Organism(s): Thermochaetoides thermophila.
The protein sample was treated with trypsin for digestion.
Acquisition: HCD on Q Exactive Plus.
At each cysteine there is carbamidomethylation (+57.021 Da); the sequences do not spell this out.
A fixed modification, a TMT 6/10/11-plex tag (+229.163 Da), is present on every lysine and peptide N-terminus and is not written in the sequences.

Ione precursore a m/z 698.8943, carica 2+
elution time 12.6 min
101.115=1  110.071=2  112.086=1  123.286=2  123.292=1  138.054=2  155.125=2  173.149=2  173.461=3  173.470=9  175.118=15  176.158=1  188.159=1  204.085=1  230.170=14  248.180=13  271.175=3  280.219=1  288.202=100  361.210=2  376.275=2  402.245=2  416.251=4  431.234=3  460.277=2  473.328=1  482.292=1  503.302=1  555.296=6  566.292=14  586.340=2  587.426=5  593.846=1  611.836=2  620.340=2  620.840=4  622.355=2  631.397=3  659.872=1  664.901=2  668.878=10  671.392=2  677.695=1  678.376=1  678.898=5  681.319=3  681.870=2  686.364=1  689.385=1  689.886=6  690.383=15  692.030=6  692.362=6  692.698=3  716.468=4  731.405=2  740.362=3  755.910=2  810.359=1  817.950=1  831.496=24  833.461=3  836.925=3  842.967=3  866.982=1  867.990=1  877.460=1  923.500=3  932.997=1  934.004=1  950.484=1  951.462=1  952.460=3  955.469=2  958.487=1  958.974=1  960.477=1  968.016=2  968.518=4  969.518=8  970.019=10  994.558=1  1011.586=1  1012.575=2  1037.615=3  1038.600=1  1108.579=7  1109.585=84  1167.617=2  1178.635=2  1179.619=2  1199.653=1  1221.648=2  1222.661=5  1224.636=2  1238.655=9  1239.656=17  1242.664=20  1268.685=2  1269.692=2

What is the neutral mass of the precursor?
The neutral mass is 1395.774 Da, from (m/z − 1.00728) × 2.

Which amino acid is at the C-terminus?
Residue: arginine (R).

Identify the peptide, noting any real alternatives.
#1 KEDYDLR	near certain

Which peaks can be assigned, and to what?
| m/z | ion |
|---|---|
| 288.20 | y2 |
| 1109.59 | b5 |
| 831.50 | b3 |
| 175.12 | y1 |
| 690.38 | precursor-17^2+ |
| 566.29 | y4 |
| 230.17 | whole tag |
| 555.30 | b5^2+ |
| 689.89 | precursor-18^2+ |
| 1222.66 | b6 |
| 587.43 | b1 |
| 716.47 | b2 |
| 271.18 | y2-17 |
| 681.32 | y5 |
| 611.84 | b6^2+ |
| 994.56 | b4 |
| 112.09 | imm. R-17 |
| 810.36 | y6 |